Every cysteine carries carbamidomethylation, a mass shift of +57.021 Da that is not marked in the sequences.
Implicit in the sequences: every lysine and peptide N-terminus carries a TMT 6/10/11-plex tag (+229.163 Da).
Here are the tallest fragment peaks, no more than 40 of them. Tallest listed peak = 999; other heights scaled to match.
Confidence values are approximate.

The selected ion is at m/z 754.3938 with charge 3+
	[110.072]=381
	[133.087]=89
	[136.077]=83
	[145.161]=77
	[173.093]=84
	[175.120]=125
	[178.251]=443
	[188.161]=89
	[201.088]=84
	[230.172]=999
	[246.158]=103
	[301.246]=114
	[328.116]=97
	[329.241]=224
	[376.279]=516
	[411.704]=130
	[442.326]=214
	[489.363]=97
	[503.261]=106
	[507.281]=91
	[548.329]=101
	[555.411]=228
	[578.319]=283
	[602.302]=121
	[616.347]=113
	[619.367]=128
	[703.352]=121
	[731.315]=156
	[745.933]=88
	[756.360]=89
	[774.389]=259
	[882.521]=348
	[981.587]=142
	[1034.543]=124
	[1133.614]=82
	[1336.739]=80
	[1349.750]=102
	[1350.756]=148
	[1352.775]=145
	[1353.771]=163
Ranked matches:
  VIIPDDVHCCGFAGDK (very high)
PTMs: only the fixed ones; Theoretical neutral mass: 2260.1386 Da; Explained intensity: 50%; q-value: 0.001; From protein: D-lactate dehydrogenase (cytochrome) (Dhaf_3228, B8G1J4); Species: Desulfitobacterium hafniense; Precursor neutral mass: 2260.160 Da; Residues the ladder does not order: P4-D6, H8-F12
Identified fragments:
110.07: H immonium
230.17: intact tag
246.16: y2^2
301.25: a1
328.12: PDD internal
329.24: b1
376.28: y1
442.33: b2
548.33: y3
555.41: b3
619.37: y4
882.52: b6
981.59: b7

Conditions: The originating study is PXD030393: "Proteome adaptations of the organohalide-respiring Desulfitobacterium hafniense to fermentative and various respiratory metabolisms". The biological source of the sample is Desulfitobacterium hafniense DCB-2. Sample conditions: strain: DCB-2; material: cells; extract: OFF-Gel peptide fraction; fraction: 02. Peptides were produced with trypsin as the protease. Instrument: Orbitrap Fusion Lumos (fragmentation by HCD).